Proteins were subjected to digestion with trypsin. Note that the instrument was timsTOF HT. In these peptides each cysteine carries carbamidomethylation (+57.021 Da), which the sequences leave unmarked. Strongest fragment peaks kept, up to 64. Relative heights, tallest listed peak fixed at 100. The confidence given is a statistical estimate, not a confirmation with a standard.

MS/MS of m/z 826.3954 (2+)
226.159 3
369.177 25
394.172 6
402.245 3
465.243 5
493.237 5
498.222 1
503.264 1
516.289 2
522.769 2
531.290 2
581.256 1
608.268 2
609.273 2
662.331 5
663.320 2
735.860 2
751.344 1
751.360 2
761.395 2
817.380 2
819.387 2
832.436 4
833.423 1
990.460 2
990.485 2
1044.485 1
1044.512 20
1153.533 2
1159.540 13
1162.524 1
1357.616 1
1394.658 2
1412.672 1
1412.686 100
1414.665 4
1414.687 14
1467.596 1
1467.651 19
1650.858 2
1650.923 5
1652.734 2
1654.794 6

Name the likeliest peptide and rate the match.
[Gln->pyro-Glu]-QQPGVDPDAVMEGVAR
Est. probability: 99%
Could also be: nothing close

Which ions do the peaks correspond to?
int. PGVD = 369.177, b4 = 394.172, y4 = 402.245, a5 = 465.243, b5 = 493.237, y10++ = 522.769, y5 = 531.290, int. PGVDPD = 581.256, b6 = 608.268, y6 = 662.331, y7 = 761.395, prec-H2O++ = 817.380, y8 = 832.436, b10 = 990.460, y10 = 1044.512, y11 = 1159.540, y14-H2O = 1394.658, y14 = 1412.686